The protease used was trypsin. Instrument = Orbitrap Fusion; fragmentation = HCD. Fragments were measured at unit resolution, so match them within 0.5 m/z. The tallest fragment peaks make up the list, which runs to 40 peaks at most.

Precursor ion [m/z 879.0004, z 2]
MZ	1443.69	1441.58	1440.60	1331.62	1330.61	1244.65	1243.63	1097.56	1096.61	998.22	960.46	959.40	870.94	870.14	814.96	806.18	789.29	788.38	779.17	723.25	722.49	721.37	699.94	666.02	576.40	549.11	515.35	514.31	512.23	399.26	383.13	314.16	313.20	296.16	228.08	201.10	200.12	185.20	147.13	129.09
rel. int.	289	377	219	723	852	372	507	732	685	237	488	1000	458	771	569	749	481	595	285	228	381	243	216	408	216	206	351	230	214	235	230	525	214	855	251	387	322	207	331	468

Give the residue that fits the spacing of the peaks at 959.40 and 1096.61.
It works out to 137.21, which fits histidine (H) (residue mass 137.06).

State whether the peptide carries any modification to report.
None.

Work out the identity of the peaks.
y1	147.13
y4	515.35
y8	959.40
y9	1096.61
y9^2	549.11
y10	1243.63
y11	1330.61
y11^2	666.02
y12	1443.69
y12^2	722.49
y13^2	779.17
b2	201.10
b3	314.16
b5	514.31
b12^2	699.94
b14^2	806.18
y1-H2O	129.09
y2-H2O	228.08
b3-H2O	296.16
a4	399.26
parent-H2O^2	870.14
y8 isotope	960.46
y10 isotope	1244.65
y11 isotope	1331.62

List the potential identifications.
LSIISFHSLEDRIVK (confidence 99%)

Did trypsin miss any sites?
The missed-cleavage count is 1, with no cut after R12.

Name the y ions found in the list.
y1, y4, y8, y9, y10, y11, y12 and y13.